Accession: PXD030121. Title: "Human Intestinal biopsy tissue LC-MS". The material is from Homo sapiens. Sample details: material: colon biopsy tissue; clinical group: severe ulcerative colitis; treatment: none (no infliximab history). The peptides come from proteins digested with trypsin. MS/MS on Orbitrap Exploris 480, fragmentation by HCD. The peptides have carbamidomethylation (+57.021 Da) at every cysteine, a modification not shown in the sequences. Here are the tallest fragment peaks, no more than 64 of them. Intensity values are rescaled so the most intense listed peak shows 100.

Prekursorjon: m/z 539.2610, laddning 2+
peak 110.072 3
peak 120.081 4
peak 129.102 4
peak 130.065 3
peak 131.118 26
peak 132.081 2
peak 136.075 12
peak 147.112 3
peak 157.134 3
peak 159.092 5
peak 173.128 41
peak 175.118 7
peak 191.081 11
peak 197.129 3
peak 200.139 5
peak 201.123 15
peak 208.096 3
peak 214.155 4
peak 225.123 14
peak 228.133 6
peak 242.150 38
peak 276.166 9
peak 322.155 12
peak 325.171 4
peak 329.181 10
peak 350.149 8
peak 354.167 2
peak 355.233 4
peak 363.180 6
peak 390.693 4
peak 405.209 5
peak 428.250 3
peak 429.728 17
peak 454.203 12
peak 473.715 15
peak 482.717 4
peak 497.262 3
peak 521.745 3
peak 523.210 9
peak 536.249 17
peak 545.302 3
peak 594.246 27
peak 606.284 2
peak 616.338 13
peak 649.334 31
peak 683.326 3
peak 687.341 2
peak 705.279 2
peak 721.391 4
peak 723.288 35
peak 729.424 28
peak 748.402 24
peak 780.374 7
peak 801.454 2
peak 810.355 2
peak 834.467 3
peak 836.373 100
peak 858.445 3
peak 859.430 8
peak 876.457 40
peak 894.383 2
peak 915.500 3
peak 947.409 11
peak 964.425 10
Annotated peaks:
| m/z | ion |
|---|---|
| 175.12 | y1 +R |
| 363.18 | y3 +GM |
| 523.21 | y4 +C |
| 594.25 | y5 +A |
| 723.29 | y6 +E |
| 836.37 | y7 +L |
| 964.43 | y8 +Q |
| 482.72 | y8(2+) |
| 242.15 | b2 +LQ |
| 355.23 | b3 +L |
| 705.28 | y6-H2O |
| 947.41 | y8-NH3 |
| 473.72 | y8-H2O(2+) |
| 225.12 | b2-NH3 |
| 214.16 | a2 |
Rank 1: LQLEACGMR [near certain, 99%]
Molecular formula: C43H76N14O14S2; Precursor mass error: -3.0 ppm; Intensity explained: 39%; Backbone bonds with an ion: 7 of 8; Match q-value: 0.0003; Source protein: Golgi phosphoprotein 3 (GOLPH3, Q9H4A6); Residues: 103-111; Neutral mass: 1076.507 Da; Order not fixed by the main ion series: G7-M8
Apparently also in the isolation window: TVQVIMETR, charge 2, m/z 538.79; its peaks: b2 201.12, y2 276.17, b3 329.18, y3 405.21, b4 428.25, y4 536.25, y5 649.33, y6 748.40, y7 876.46